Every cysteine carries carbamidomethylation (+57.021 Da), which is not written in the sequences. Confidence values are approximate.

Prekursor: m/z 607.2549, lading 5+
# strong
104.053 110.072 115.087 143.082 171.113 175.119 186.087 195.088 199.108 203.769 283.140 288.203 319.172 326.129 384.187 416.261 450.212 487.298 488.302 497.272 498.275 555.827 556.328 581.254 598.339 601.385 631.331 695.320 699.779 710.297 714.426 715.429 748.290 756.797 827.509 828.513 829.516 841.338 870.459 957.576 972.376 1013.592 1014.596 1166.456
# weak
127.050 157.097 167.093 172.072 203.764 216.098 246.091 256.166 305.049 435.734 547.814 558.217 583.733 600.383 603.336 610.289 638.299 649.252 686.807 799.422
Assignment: AALTHHPAAM[+15.9949]SNGNMNTMGHMMEMMGSR
Certainty: 90%
Lower-ranked matches: n/a
PTMs: oxidation on M10 | Chemical formula: C119H194N40O39S7 | Precursor error: -3.0 ppm | Explained intensity: 50% | Protein: Cyclic AMP-responsive element-binding protein 5 (CREB5, Q02930) | Protein positions: 238-265 | Taxon: Homo sapiens
Peak assignments: y1 = 175.119, y3 = 319.172, y4 = 450.212, y5 = 581.254, y6 = 710.297, y7 = 841.338, y8 = 972.376, y10 = 1166.456, y10++ = 583.733, y11++ = 649.252, y12++ = 699.779, y13++ = 756.797, b2 = 143.082, b3 = 256.166, b6 = 631.331, b8 = 799.422, b9 = 870.459, b9++ = 435.734, b13++ = 638.299, b14++ = 695.320, y13-NH3++ = 748.290, b14-NH3++ = 686.807, a2 = 115.087, a6 = 603.336, internal GH-CO = 167.093, internal NG = 172.072, internal GH = 195.088, internal NT = 216.098, internal NM = 246.091, internal MGH = 326.129, M immonium = 104.053, H immonium = 110.072

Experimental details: The sample is from Homo sapiens. Conditions of this sample: strain: U2OS; material: cells; method: Q Exactive HF; fraction: F5. The digest was prepared with trypsin. Peptides were fragmented with HCD.